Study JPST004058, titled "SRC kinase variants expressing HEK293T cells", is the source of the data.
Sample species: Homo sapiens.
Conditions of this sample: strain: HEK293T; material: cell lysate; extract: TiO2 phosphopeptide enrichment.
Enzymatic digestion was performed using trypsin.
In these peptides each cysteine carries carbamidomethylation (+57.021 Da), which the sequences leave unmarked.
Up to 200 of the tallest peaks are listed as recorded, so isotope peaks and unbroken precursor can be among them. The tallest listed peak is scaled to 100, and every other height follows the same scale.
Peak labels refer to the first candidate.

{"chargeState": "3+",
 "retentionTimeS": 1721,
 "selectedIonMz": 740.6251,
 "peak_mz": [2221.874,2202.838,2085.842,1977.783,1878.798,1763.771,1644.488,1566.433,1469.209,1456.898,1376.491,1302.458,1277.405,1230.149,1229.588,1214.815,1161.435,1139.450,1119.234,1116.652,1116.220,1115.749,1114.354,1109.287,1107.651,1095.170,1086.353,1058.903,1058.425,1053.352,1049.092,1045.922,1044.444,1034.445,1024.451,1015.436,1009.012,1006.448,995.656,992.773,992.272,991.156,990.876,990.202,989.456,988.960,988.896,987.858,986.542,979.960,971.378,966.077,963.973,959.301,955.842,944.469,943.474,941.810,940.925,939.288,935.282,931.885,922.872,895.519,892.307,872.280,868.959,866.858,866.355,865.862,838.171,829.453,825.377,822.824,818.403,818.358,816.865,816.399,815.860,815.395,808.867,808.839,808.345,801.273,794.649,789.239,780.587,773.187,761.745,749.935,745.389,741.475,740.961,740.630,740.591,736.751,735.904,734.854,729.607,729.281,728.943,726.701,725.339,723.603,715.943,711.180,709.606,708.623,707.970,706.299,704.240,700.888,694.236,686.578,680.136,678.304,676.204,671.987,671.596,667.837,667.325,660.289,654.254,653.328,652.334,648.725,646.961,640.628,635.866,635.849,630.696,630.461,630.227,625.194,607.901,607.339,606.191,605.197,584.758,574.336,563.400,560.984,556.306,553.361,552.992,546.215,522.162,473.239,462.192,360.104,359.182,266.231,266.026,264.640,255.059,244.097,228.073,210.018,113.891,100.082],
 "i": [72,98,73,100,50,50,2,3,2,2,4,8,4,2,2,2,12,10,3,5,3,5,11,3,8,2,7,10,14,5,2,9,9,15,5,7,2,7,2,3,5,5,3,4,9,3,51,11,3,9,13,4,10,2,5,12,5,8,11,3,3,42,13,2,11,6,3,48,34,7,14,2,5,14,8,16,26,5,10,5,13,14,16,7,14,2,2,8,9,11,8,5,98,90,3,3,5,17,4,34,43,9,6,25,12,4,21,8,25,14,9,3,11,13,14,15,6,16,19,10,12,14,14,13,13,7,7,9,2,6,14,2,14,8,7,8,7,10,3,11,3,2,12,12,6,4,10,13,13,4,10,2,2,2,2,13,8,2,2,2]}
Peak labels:
652.334  y5
815.395  y6 +Y
667.325  y10²⁺
808.345  y12²⁺ +S(ph)D
865.862  y13²⁺ +D
988.896  y15²⁺ +DM
244.097  b2 +DQ
605.197  b5 +DMD
522.162  b8²⁺ +S(ph)DR
1114.354  b9 +A
1277.405  b10 +Y
816.865  y13-H3PO4²⁺
1763.771  y14-H3PO4
922.872  y14-NH3²⁺
1878.798  y15-H3PO4
789.239  b7-H3PO4
630.696  b10-NH3²⁺
654.254  b11-H3PO4²⁺
694.236  b11-H2O²⁺
707.970  p-H3PO4³⁺
740.630  p³⁺
740.961  p³⁺ iso1
Top hit: DQDMDS(ph)DRAYQYQEFTK
Probability correct: 98%
Alternatives: none found
Modified residues: phosphorylation on S6
Chemical formula: C90H131N24O38PS
Calculated mass: 2218.8514 Da
Mass error: +0.9 ppm
Bond coverage: 9 of 16